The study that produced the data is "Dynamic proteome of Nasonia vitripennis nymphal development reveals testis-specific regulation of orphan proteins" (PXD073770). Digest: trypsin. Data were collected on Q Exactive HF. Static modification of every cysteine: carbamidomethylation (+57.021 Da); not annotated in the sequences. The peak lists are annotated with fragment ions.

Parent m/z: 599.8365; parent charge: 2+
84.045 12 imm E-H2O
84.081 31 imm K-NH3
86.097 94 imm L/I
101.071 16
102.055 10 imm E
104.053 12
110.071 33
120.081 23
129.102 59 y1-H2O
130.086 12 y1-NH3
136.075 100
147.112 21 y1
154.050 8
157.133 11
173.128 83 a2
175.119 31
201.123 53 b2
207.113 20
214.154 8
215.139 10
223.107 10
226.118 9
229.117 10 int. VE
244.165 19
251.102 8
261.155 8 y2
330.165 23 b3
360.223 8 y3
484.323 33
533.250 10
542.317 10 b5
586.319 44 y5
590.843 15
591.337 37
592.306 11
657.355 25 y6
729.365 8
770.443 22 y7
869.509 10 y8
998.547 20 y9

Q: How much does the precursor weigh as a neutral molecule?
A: Result 1197.658 Da; calc: (m/z − 1.00728) × 2.

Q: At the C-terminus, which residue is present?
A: K = lysine.

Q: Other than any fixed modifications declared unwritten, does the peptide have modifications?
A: No reportable modification.

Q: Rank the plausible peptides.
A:
- TVEVLAPEVNK (prob. 99%)

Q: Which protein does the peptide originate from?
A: Cytoplasmic FMR1-interacting protein (A0A7M7T8U5), residues 112 to 122 (other genes whose proteins hold it: 1).

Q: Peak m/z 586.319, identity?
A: The ion at m/z 586.319 is y5, corresponding to the last 5 residues (PEVNK), charge 1+.

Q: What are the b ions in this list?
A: b2, b3 and b5.

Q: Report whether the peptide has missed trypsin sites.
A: No missed cleavages.